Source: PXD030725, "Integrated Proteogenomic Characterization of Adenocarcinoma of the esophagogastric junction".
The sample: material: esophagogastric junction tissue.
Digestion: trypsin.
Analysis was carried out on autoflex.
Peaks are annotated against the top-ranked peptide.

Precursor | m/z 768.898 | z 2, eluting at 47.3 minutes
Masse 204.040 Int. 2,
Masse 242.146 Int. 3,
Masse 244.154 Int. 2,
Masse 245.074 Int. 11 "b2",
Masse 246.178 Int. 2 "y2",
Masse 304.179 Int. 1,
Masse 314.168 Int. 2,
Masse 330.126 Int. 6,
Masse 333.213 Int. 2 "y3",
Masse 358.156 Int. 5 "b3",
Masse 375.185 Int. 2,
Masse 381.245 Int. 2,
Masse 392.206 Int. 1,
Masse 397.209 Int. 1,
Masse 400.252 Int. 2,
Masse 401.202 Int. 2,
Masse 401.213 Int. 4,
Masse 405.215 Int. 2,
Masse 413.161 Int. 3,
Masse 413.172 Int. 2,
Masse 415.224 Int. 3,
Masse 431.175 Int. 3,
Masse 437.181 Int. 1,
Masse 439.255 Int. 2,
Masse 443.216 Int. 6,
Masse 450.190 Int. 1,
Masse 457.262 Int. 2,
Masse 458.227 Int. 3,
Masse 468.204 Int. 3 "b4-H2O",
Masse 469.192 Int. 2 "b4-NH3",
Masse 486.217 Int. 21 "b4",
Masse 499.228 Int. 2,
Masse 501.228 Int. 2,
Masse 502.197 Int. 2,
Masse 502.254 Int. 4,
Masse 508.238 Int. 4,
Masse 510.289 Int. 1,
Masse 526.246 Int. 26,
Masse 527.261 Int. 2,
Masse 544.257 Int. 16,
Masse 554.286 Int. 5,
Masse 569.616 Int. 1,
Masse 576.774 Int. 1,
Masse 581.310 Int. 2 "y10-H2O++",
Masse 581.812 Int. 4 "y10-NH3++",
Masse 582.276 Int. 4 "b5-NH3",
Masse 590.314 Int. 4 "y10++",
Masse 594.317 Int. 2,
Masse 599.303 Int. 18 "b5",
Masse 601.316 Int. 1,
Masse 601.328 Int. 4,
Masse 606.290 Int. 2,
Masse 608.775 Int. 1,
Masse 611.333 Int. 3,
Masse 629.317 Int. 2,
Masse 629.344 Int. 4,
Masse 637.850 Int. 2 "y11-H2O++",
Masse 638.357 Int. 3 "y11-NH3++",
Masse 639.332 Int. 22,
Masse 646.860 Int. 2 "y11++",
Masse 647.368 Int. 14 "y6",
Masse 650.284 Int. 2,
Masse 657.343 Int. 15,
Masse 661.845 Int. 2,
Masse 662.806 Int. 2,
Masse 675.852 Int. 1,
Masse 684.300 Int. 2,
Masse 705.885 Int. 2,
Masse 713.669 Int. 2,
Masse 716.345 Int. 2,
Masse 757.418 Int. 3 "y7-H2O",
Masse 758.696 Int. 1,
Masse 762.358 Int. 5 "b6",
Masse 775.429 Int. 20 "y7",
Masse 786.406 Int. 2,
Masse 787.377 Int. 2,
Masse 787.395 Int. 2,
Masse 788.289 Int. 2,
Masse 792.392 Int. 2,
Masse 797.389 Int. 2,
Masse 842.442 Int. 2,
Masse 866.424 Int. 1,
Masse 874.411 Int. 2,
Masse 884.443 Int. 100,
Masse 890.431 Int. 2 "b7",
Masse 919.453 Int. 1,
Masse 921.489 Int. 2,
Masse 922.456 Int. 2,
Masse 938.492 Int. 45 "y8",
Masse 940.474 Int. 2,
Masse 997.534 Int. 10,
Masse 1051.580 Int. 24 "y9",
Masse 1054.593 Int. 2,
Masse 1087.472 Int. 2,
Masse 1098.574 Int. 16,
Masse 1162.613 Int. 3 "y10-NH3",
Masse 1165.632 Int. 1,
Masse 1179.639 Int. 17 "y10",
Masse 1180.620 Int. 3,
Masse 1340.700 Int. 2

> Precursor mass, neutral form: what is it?
Evaluating 2 × (m/z − 1.00728) gives 1535.781 Da.

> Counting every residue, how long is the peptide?
Peptide length = 13 residues.

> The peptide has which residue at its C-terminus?
The residue is lysine (K).

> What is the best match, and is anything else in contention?
DEIQIYQSNLSVK 99%

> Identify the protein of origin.
Secernin-3 (SCRN3, Q0VDG4), residues 409 to 421.

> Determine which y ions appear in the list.
y2, y3, y6, y7, y8, y9, y10 and y11.